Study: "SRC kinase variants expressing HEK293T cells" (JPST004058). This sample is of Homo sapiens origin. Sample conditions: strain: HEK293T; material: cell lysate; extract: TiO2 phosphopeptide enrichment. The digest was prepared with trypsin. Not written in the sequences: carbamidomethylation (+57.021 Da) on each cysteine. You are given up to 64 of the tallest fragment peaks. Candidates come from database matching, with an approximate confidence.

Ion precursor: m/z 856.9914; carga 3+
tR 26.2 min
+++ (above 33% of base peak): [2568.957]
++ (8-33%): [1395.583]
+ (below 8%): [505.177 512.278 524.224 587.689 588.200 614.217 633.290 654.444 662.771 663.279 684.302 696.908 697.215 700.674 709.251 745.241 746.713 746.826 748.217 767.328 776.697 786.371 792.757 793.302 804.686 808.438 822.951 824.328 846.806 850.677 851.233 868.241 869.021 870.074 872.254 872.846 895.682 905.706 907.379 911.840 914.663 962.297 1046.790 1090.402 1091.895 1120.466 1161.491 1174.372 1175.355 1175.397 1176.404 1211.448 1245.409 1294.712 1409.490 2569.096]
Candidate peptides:
* KRDQEEEMDYAPDDVY(ph)DY(ph)K 0.90
Calculated monoisotopic mass: 2567.9441 Da
Error: +3.2 ppm
Share of listed intensity explained: 60%
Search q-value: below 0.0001
Protein: RNA polymerase II-associated factor 1 homolog (PAF1, Q8N7H5)
Position in protein: 272-290
Taxon: Homo sapiens
Stretches of unproven order: K1-E6, E7-D9, D14-Y16, Y18-K19
Marked peaks: 505.177 is y3; 587.689 is y8++; 662.771 is b10++; 746.826 is b12++; 786.371 is b6; 824.328 is p-H3PO4+++; 962.297 is y6; 1090.402 is b17++; 1161.491 is b9; 1174.372 is y8; 1245.409 is y9; 1395.583 is b11; 2568.957 is p